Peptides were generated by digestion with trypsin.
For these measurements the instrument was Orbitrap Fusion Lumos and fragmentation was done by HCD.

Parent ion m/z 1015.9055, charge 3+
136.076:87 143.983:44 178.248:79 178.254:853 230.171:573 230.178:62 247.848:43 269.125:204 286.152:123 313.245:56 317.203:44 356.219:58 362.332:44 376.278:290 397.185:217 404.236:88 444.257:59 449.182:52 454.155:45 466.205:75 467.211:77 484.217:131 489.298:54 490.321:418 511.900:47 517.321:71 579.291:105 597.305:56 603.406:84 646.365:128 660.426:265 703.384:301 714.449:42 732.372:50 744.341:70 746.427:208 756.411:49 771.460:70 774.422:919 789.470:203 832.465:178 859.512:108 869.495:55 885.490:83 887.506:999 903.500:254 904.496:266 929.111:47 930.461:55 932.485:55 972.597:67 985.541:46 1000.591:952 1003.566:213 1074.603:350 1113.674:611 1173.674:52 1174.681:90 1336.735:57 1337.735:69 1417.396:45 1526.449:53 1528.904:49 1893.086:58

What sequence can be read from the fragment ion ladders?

A precursor at m/z 1015.9055 with charge 3+ means a neutral mass of 3044.695 Da.

The y series is read from the C-terminus and starts from water plus a proton (19.018):
y1 376.278: +357.260 = K(+229.16)
y2 490.321: +114.043 = N
y3 603.406: +113.085 = L/I
y4 660.426: +57.020 = G
y5 789.470: +129.044 = E
y6 904.496: +115.026 = D
y7 1003.566: +99.070 = V
y8 1074.603: +71.037 = A
y9 1173.674: +99.071 = V
y10 1336.735: +163.061 = Y
From the end of the y ladder to the whole peptide (MH+): 1708.97 = an unassigned stretch

b series from the N-terminal end, starting value H+ (1.007):
b1 317.203: +316.196 = S with the terminal +229.16
b2 404.236: +87.033 = S
b3 517.321: +113.085 = L/I
b4 646.365: +129.044 = E
b5 703.384: +57.019 = G
b6 774.422: +71.038 = A
b7 887.506: +113.084 = L/I
b8 1000.591: +113.085 = L/I
b9 1113.674: +113.083 = L/I

Between the cleavages of b 1113.674 and y 1336.735, by the precursor mass: 596.30 = an unassigned stretch

These steps get as far as (tmt)-SSLEGALLL(596.30 Da)YVAVDEGLNK(tmt), leaving the gaps open. L = Leu or Ile.

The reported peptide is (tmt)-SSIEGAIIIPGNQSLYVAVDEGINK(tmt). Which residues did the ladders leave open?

PGNQSL weighs 596.292, for the gap of 596.30.
Its calculated mass is 3044.680 Da, and the precursor gives 3044.695.

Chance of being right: 99%
Peaks accounted for: b7 (887.506), b8 (1000.591), b6 (774.422), b9 (1113.674), whole tag (230.171), y2 (490.321), y8 (1074.603), b5 (703.384), y1 (376.278), y6 (904.496), y4 (660.426), internal PGNQ (397.185), y7 (1003.566), a6 (746.427), internal PGN (269.125), y5 (789.470), internal PGNQS (484.217), b4 (646.365), a7 (859.512), b2 (404.236), immonium Y (136.076), y3 (603.406), b3 (517.321), y5-18 (771.460), y10 13C (1337.735), a8 (972.597), y10 (1336.735), internal PGNQSL (597.305), b7-18 (869.495), y9 (1173.674), b6-18 (756.411), b1 (317.203)